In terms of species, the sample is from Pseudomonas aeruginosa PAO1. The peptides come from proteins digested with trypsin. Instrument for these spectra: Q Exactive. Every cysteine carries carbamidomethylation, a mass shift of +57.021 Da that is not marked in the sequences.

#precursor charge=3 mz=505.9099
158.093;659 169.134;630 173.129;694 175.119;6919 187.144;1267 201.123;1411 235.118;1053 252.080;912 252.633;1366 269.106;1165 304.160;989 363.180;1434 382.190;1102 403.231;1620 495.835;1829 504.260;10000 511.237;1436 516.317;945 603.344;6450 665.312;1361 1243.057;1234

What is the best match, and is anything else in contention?
1. MHLEPGM[Oxidation]SLPMTR | 99%

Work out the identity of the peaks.
m/z 158.09: y1-NH3
m/z 173.13: internal SL-CO
m/z 175.12: y1
m/z 201.12: internal SL
m/z 252.63: y4^2+
m/z 269.11: b2
m/z 382.19: b3
m/z 504.26: y4
m/z 511.24: b4
m/z 665.31: b6

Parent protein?
LPS-assembly protein LptD (lptD, Q9I5U2), residues 549 to 561.